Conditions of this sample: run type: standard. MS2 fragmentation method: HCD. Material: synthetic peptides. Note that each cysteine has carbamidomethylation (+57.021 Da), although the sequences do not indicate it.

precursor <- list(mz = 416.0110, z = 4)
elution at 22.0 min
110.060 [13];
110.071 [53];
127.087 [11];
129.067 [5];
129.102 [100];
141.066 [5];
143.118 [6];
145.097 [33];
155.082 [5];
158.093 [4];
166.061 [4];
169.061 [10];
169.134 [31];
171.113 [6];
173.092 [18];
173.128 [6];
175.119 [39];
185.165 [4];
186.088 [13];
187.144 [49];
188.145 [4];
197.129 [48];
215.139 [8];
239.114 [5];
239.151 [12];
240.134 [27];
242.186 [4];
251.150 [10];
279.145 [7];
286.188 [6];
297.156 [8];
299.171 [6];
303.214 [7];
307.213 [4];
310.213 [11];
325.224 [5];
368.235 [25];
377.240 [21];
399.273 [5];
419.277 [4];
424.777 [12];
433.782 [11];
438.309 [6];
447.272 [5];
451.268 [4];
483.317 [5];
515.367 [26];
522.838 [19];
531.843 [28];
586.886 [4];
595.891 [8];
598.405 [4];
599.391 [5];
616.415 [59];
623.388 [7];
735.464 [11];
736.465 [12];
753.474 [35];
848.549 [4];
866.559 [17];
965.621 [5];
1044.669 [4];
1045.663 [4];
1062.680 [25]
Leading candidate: ATLGQKPVIHTVLKR (confident, 99%)
PTMs: none | Calculated mass: 1660.0148 Da | Precursor error: +0.1 ppm | Matched intensity: 76% | Bonds covered: 10 of 14 | Measured neutral mass: 1660.015 Da | Order taken from the database: A1-T2, L3-Q5, V12-L13
Ion assignments:
175.119,y1
303.214,y2
515.367,y4
616.415,y5
753.474,y6
377.240,y6++
866.559,y7
433.782,y7++
965.621,y8
483.317,y8++
1062.680,y9
531.843,y9++
595.891,y10++
173.092,b2
158.093,y1-NH3
286.188,y2-NH3
399.273,y3-NH3
598.405,y5-H2O
599.391,y5-NH3
735.464,y6-H2O
368.235,y6-H2O++
848.549,y7-H2O
424.777,y7-H2O++
1044.669,y9-H2O
522.838,y9-H2O++
586.886,y10-H2O++
736.465,y13-NH3++
155.082,b2-H2O
145.097,a2
143.118,LG-CO internal
169.134,PV-CO internal
171.113,LG internal
186.088,GQ internal
187.144,TL-CO internal
197.129,PV internal
215.139,TL internal
239.114,HT internal
242.186,LK internal
251.150,IH internal
299.171,LGQ internal
310.213,PVI internal
325.224,KPV internal
438.309,KPVI internal
447.272,PVIH internal
451.268,VIHT internal
110.071,immonium H
188.145,TL-CO internal 13C
1045.663,y9-H2O 13C